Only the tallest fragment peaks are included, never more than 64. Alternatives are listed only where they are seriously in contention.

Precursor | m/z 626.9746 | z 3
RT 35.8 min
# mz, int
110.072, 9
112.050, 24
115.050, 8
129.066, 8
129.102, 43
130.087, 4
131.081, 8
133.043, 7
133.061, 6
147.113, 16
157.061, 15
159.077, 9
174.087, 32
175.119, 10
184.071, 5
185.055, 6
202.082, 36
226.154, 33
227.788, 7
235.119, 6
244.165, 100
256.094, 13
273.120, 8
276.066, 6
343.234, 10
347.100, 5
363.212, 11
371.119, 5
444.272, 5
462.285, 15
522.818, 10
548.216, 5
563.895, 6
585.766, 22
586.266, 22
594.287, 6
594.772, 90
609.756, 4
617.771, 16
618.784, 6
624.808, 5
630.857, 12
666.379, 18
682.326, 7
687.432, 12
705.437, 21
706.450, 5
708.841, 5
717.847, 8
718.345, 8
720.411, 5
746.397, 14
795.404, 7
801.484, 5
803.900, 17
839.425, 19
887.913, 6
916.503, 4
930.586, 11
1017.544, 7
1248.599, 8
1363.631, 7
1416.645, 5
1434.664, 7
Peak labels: {"y1 +K": 147.11, "y2 +P": 244.17, "y3 +V": 343.23, "y6 +PHK": 705.44, "y8 +PK": 930.59, "y9(2+) +N": 522.82, "y11(2+) +TD": 630.86, "y12(2+) +A": 666.38, "y13(2+) +C[Carbamidomethyl]": 746.40, "y14(2+) +D": 803.90, "y15(2+) +A": 839.43, "b2 +NS": 202.08, "b3 +A": 273.12, "y1-H2O": 129.10, "y1-NH3": 130.09, "y2-H2O": 226.15, "b2-H2O": 184.07, "b2-NH3": 185.06, "b3-NH3": 256.09, "b4-NH3": 371.12, "a2": 174.09, "internal-SA-CO": 131.08, "internal-SA": 159.08, "internal-PH": 235.12, "internal-DC[Carbamidomethyl]": 276.07, "internal-ADC[Carbamidomethyl]": 347.10, "internal-KPH": 363.21, "internal-PHKV": 462.29, "internal-PKPHKV": 687.43, "imm. H": 110.07, "imm. C(cam)": 133.04}
Possible peptides:
1. NSADC[Carbamidomethyl]ATDNPKPHKVPK (confident)
Mods: carbamidomethylation on C5
Matched intensity: 59%
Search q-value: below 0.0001
Organism: Mus musculus

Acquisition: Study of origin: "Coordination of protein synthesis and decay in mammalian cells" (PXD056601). The specimen is from Mus musculus. Proteolysis was carried out with trypsin. Fragmentation by HCD; spectra measured on Orbitrap Exploris 480.